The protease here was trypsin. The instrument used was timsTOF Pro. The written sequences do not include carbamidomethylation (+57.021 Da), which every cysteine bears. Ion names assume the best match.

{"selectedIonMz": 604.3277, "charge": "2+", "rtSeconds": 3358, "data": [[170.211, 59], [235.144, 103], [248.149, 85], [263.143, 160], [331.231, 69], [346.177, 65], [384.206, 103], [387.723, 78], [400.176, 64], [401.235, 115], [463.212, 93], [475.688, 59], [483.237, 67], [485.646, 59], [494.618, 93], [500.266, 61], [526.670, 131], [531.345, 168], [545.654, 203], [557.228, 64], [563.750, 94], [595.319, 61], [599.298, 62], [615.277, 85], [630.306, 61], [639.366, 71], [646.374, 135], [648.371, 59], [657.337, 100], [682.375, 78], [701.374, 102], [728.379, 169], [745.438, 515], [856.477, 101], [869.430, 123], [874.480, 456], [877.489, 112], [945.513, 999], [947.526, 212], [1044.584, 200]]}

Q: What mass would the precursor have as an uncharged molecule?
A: Computed: 1206.641 Da. Method: (m/z − 1.00728) × 2.

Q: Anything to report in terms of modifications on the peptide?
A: None.

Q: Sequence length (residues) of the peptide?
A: The peptide is 11 residues long.

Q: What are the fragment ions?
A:
| m/z | ion |
|---|---|
| 235.144 | a2 |
| 331.231 | y3 |
| 463.212 | b4 |
| 531.345 | y5 |
| 595.319 | prec-H2O++ |
| 646.374 | y6 |
| 745.438 | y7 |
| 856.477 | y8-H2O |
| 874.480 | y8 |
| 945.513 | y9 |
| 1044.584 | y10 |

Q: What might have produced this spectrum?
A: YVAEVDSLLAK (99%)